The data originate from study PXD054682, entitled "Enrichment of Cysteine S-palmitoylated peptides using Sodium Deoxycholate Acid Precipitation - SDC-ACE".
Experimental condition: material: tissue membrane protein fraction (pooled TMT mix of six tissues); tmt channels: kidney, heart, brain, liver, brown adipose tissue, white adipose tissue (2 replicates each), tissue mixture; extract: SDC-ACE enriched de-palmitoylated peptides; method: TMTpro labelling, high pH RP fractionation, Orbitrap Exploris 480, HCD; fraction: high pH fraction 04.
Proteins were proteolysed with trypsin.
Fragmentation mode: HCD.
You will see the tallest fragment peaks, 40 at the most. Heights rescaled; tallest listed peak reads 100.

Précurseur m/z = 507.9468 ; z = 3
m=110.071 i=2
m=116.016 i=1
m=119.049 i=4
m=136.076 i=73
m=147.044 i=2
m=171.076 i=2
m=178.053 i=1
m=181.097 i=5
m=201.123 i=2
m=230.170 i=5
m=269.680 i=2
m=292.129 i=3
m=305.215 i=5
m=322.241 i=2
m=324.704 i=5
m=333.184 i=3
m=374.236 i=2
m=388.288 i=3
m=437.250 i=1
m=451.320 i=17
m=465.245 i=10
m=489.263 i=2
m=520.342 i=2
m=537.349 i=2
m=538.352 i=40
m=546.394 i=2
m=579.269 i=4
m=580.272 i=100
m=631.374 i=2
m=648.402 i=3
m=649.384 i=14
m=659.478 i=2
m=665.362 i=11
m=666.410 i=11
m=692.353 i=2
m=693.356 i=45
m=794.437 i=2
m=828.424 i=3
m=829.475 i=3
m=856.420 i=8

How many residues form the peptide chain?
The peptide is 7 residues long.

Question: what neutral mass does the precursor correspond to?
1520.819 Da [(m/z − 1.00728) × 3].

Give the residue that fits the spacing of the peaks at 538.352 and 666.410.
The observed gap, 128.058, agrees with the residue mass of glutamine (Q), 128.059.

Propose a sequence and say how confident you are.
[TMTpro]-C[Carbamidomethyl]DIYQSK[TMTpro] (confidence 0.99)

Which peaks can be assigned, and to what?
y1	451.320
y2	538.352
y2^2+	269.680
y3	666.410
y4	829.475
b1	465.245
b2	580.272
b3	693.356
b4	856.420
y2-18	520.342
y3-18	648.402
y3-17	649.384
y3-18^2+	324.704
a1	437.250
a3	665.362
a4	828.424
int(YQ)	292.129
imm. Y	136.076
whole tag	305.215

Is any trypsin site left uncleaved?
Count: 0.

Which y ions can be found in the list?
y1, y2, y3 and y4.

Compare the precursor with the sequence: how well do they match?
The calculated m/z comes out at 507.9457, for an error of +2.1 ppm.